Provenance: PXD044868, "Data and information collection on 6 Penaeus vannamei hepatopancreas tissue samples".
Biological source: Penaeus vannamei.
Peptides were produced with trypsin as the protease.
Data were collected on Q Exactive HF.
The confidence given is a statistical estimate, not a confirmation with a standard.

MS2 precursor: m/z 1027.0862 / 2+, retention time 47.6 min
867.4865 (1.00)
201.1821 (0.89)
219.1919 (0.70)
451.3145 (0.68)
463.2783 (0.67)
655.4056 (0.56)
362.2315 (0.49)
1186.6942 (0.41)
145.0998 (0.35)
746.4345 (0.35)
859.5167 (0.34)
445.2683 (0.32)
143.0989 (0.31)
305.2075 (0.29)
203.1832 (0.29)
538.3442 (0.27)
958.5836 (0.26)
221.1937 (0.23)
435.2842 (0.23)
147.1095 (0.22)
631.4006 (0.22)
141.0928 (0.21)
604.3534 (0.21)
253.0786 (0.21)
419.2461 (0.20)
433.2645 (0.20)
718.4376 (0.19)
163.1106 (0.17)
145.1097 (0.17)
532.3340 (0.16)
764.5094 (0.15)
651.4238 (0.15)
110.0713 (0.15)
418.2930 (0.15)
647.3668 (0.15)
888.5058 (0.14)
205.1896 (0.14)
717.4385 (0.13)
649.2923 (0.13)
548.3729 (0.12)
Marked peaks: 867.49 (y5), 451.31 (y1), 463.28 (b2), 655.41 (y3), 362.23 (b1), 1186.69 (b9), 746.43 (b5), 859.52 (b6), 445.27 (b2-H2O), 958.58 (b7), 435.28 (a2), 718.44 (a5), 532.33 (a3), 647.37 (b4)
Suggested sequence: (itraq8)-GTPSVIVLDPDGFK(itraq8) (99%)
Modified residues: an iTRAQ 8-plex tag on the N-terminus and an iTRAQ 8-plex tag on K14
Precursor error: -6.7 ppm
Explained intensity: 48%
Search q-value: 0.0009
Order not shown by the fragments: P3-S4, L8-D9, P10-D11, G12-F13